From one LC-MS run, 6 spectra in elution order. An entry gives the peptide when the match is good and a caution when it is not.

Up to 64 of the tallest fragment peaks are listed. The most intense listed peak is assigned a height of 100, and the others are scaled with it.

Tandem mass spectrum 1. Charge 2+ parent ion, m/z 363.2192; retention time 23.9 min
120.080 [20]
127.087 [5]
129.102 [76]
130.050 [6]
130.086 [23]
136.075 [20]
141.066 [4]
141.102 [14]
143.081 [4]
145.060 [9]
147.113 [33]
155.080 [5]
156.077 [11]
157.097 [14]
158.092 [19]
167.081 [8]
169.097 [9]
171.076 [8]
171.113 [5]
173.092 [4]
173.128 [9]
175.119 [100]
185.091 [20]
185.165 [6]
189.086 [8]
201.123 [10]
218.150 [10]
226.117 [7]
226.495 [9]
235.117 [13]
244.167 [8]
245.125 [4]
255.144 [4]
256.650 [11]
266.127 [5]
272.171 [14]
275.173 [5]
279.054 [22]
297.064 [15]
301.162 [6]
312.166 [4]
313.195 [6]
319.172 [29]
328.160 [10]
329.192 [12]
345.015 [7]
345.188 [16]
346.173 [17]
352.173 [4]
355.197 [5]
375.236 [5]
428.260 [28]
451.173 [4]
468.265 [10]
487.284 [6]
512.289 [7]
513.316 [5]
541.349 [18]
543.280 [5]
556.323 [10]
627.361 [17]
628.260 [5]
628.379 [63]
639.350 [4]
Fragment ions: y1 = 175.119 | y2 = 272.171 | y3 = 329.192 | y4 = 428.260 | y5 = 541.349 | b2 = 185.091 | y1-17 = 158.092 | y2-17 = 255.144 | y3-17 = 312.166 | b2-18 = 167.081 | a2 = 157.097
Candidate sequences:
1) SPLVGPR (confidence 80%)

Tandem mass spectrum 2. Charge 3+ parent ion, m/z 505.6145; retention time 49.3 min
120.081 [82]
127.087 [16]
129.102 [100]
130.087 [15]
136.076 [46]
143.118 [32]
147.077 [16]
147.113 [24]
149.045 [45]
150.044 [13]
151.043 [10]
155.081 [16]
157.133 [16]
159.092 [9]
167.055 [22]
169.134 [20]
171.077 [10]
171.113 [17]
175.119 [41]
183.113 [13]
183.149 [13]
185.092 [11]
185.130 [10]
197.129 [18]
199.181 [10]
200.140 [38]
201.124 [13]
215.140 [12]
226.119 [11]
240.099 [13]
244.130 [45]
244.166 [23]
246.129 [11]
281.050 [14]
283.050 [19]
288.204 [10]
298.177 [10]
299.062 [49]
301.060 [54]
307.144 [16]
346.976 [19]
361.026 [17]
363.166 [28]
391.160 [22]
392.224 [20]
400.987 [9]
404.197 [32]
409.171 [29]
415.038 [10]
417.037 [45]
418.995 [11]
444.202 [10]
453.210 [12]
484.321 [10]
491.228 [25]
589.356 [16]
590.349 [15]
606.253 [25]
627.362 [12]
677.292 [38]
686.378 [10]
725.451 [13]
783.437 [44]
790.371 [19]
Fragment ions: y1 = 147.113 | y2 = 307.144 | y3 = 404.197 | y4 = 491.228 | y5 = 606.253 | y6 = 677.292 | y7 = 790.371 | b7 = 725.451 | y1-18 = 129.102 | y1-17 = 130.087
Candidate sequences:
1) LKPVTSVLADSPC(+57.02)K (confidence 90%)
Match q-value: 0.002

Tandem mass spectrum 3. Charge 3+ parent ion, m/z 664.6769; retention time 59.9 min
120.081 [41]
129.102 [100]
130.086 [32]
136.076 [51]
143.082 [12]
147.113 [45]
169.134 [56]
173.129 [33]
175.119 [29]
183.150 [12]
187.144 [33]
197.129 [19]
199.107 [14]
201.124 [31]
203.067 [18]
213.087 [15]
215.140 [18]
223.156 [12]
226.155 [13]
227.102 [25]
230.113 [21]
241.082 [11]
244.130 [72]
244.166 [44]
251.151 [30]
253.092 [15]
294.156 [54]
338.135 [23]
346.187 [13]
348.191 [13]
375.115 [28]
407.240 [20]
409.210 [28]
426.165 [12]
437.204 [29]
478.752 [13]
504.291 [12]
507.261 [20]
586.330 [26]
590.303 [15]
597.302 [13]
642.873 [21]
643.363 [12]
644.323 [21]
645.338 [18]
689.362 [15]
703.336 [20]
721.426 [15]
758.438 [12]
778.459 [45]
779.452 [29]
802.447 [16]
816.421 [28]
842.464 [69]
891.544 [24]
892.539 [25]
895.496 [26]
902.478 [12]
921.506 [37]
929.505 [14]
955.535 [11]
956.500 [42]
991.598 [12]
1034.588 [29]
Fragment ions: y1 = 175.119 | y6 = 703.336 | y7 = 816.421 | y8 = 929.505 | y16^2+ = 902.478
Candidate sequences:
1) STTEIHAVSHIIEENGVR (confidence 75%)

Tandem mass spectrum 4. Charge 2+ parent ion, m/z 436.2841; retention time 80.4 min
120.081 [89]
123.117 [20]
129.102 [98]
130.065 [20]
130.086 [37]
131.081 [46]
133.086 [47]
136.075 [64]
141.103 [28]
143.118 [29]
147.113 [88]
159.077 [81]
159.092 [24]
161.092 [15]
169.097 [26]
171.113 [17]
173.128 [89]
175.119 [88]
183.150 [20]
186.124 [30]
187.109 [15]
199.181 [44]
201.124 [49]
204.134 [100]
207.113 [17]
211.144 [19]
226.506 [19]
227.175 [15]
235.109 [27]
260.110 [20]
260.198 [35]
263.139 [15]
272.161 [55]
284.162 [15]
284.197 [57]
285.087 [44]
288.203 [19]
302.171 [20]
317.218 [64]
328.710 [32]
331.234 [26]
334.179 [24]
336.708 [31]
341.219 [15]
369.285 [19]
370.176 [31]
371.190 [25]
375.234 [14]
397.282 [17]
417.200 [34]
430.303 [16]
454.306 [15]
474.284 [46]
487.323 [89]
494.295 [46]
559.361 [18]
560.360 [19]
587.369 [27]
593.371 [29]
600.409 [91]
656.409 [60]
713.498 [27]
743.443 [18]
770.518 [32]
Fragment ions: y1 = 147.113 | y2 = 204.134 | y3 = 317.218 | y4 = 430.303 | y5 = 487.323 | y6 = 600.409 | y7 = 713.498 | y8 = 770.518 | b2 = 159.077 | b3 = 272.161 | y1-18 = 129.102 | y1-17 = 130.086 | y2-18 = 186.124 | y2-17 = 187.109 | a2 = 131.081 | internal-GLL = 284.197 | internal-GLLG = 341.219 | internal-LLGL = 397.282
Candidate sequences:
1) TGLLGLIGK (confidence 99%)
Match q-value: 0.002

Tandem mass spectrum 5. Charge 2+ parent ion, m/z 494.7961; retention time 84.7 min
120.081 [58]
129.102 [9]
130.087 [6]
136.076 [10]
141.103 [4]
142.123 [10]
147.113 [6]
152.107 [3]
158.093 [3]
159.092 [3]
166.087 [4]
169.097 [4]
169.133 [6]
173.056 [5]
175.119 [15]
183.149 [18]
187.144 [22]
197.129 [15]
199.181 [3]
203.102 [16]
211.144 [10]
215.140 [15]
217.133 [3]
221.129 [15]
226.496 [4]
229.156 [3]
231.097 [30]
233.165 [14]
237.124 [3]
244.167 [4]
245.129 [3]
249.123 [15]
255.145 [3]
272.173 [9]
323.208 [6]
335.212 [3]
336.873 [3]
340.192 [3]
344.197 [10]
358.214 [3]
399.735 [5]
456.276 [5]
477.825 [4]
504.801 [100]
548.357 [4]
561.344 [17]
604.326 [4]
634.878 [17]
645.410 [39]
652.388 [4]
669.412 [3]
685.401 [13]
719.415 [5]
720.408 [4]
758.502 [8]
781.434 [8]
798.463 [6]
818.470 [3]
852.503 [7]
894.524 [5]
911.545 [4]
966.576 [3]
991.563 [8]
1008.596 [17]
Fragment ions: y1 = 175.119 | y4 = 548.357 | y5 = 645.410 | y5^2+ = 323.208 | b2 = 231.097 | y1-17 = 158.093 | a2 = 203.102 | internal-IPF = 358.214 | immonium F = 120.081
Candidate sequences:
1) TEIPFLLR (confidence 60%)

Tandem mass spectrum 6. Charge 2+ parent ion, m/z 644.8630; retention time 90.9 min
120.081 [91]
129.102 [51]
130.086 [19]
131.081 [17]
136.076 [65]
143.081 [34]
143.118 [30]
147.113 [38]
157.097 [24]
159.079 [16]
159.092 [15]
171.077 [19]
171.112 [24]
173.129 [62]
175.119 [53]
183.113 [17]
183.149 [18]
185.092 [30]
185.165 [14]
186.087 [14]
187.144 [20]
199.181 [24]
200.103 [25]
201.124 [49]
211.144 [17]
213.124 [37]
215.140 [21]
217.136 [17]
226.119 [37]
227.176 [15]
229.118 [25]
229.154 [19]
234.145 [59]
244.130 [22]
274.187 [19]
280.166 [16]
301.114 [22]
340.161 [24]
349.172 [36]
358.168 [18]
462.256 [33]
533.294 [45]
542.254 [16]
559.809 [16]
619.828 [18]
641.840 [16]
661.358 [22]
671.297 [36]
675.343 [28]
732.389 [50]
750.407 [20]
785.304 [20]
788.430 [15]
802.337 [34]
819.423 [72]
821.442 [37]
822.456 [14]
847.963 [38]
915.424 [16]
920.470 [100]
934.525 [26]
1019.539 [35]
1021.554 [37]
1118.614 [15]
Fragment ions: y1 = 147.113 | y6 = 750.407 | y7 = 821.442 | y8 = 934.525 | y9 = 1021.554 | y10 = 1118.614 | y10^2+ = 559.809 | b2 = 171.112 | y1-18 = 129.102 | y1-17 = 130.086 | y2-18 = 244.130 | y6-18 = 732.389 | a2 = 143.118 | immonium F = 120.081
Candidate sequences:
1) VAPSLAFDLLDK (confidence 95%)
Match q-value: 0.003

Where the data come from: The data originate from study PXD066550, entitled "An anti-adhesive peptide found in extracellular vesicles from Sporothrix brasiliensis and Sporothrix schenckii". The sample was taken from Sporothrix sp. Extracellular vesicles were isolated from two sporotrichosis agents, Sporothrix brasiliensis and Sporothrix schenckii, grown on solid medium, and their protein cargo was characterised by label-free proteomics to find shared and species-specific components. Three biological replicates per species were run, mostly in technical duplicate. EVs lyophilized, bead-lysed in 8 M urea, reduced (DTT), alkylated (iodoacetamide), trypsin-digested, stage-tip desalted; nanoLC C18 90-min gradient on Orbitrap Exploris 480, DDA with HCD. Proteins were digested with trypsin. Acquired on Orbitrap Exploris 480 with HCD.